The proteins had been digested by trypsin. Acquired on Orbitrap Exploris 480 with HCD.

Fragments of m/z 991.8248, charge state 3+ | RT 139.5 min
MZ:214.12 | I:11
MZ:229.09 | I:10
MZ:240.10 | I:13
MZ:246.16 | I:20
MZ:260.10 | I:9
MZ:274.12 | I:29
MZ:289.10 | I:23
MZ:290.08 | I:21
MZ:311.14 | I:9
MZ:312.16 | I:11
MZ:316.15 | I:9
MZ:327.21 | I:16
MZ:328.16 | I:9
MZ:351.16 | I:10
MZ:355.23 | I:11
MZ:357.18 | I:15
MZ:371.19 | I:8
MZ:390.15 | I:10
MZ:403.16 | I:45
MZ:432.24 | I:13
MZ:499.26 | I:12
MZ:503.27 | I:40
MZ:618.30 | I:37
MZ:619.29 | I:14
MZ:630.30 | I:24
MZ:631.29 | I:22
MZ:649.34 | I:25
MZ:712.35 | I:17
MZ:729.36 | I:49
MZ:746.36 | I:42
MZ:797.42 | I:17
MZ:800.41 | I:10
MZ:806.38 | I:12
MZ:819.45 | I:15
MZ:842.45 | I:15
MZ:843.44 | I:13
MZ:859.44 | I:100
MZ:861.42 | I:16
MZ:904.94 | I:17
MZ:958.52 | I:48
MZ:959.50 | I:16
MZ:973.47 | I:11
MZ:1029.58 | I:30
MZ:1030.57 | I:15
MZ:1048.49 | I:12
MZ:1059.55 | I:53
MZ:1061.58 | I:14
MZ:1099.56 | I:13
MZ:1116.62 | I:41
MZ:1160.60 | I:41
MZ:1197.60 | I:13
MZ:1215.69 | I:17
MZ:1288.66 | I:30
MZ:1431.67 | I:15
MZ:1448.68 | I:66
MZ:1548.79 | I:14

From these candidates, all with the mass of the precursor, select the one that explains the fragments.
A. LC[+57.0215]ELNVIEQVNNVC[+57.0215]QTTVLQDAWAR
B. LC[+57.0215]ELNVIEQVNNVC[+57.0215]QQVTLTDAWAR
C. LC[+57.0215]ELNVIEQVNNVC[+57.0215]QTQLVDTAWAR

The answer is A, LC[+57.0215]ELNVIEQVNNVC[+57.0215]QTTVLQDAWAR. Matched fragment ions of the b and y series: 17 for A, 13 for B and 13 for C.

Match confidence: 0.99
Matched peaks: 859.44: y7, 1448.68: y12, 1059.55: y9, 729.36: b6, 958.52: y8, 403.16: b3, 746.36: y6, 1160.60: y10, 503.27: y4, 618.30: y5, 1288.66: y11, 274.12: b2, 630.30: b5, 289.10: int C[+57.0215]Q, 290.08: int C[+57.0215]E, 246.16: y2, 712.35: b6-NH3, 327.21: int LNV, 842.45: b7, 1431.67: y12-NH3, 357.18: int ELN, 432.24: y3, 1099.56: b9, 214.12: int NV, 260.10: int VC[+57.0215], 328.16: int VNN